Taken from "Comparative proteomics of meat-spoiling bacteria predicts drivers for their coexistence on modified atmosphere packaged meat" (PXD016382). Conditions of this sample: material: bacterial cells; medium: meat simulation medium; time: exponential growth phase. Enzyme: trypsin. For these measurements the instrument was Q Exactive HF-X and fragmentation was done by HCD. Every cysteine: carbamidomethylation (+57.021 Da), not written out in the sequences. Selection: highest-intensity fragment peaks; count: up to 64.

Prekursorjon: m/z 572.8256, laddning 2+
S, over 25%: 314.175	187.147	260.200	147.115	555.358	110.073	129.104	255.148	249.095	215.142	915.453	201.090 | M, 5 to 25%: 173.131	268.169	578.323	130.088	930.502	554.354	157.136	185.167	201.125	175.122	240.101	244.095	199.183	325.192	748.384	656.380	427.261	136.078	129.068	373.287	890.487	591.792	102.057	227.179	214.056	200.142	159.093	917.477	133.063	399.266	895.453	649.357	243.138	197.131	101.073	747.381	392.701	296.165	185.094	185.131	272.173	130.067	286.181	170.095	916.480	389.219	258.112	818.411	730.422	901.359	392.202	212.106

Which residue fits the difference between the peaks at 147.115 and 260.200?
Spacing 113.085 -> leucine or isoleucine (L/I), residue mass 113.084.

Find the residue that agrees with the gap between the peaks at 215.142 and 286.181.
The residue mass of alanine (A) is 71.037, which matches the gap of 71.039.

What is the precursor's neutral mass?
1143.637 Da, calculated as (m/z − 1.00728) × 2.

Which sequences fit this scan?
  TIAIN[Ammonia-loss]AGSSSLK (confidence 90%)

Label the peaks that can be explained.
129.10 is y1-H2O, 130.09 is y1-NH3, 147.12 is y1, 187.15 is a2, 197.13 is b2-H2O, 215.14 is b2, 260.20 is y2, 268.17 is b3-H2O, 286.18 is b3, 399.27 is b4, 578.32 is y6, 649.36 is y7, 930.50 is y10

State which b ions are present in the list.
b2, b3 and b4.

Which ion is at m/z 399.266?
The peak at m/z 399.266 comes from b4, that is, the first 4 residues (TIAI), charge 1+.

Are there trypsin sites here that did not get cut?
No missed cleavages.